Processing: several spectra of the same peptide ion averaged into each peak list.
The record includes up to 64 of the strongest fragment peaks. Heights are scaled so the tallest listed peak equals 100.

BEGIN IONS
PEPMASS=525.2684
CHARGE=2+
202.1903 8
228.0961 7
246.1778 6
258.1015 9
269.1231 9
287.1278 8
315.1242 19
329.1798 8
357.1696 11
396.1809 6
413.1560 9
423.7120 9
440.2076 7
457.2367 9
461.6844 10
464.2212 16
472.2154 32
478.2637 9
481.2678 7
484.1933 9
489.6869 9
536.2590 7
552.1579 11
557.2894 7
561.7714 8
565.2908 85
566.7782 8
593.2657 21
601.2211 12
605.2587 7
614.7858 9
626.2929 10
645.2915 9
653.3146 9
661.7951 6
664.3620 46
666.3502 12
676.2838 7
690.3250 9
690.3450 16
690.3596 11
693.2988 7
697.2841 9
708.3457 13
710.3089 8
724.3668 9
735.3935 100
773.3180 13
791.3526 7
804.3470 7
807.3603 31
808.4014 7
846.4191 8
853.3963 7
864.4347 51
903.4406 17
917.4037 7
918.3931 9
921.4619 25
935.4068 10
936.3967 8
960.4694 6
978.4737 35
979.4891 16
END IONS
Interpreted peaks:
y2 +VK: 246.1778
y4 +TM: 478.2637
y5 +S: 565.2908
y6 +V: 664.3620
y7 +A: 735.3935
y8 +E: 864.4347
y9 +G: 921.4619
y10 +G: 978.4737
b4: 315.1242
b9: 804.3470
y8-18: 846.4191
y8-18^2: 423.7120
y10-18: 960.4694
a4: 287.1278
internal-GEA: 258.1015
internal-GEAV: 357.1696
y10 13C: 979.4891
Best candidate: AGGEAVSTMVK
Probability correct: 99%
Lower-ranked matches: none found
Formula: C43H76N12O16S | Calculated monoisotopic mass: 1048.5223 Da

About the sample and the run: The specimen is from Zea mays. Fragmentation by CID.